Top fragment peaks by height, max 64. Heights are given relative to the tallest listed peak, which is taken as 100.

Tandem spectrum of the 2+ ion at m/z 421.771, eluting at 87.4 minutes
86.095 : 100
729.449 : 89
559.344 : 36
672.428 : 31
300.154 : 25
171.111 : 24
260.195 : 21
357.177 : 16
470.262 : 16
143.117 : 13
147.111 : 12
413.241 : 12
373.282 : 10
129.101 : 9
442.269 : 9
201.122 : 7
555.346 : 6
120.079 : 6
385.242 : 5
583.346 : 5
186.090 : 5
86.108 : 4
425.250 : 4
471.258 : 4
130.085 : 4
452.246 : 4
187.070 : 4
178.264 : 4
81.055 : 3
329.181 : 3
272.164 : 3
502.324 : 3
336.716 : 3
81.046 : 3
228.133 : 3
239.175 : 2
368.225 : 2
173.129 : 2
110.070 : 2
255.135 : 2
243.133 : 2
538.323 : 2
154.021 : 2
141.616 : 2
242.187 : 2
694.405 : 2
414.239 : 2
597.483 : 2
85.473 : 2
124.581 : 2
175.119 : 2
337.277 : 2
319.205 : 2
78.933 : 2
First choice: LGLGEIIK (very likely)
Mods: none; Chemical formula: C39H71N9O11; Share of listed intensity explained: 84%; Observed mass: 841.527 Da
Ion assignments: Imm-L/I at 86.095 | y1-H2O at 129.101 | y1-NH3 at 130.085 | a2 at 143.117 | y1 at 147.111 | b2 at 171.111 | internal-GE at 187.070 | internal-GLG at 228.133 | y2-H2O at 242.187 | internal-EI at 243.133 | y2 at 260.195 | internal-LGE at 300.154 | y6++ at 336.716 | internal-GLGE at 357.177 | y3 at 373.282 | internal-LGEI at 413.241 | a5 at 442.269 | b5-H2O at 452.246 | b5 at 470.262 | y4 at 502.324 | a6 at 555.346 | y5 at 559.344 | b6 at 583.346 | y6 at 672.428 | y7 at 729.449

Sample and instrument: The sample was digested using trypsin. Fragmentation type: HCD.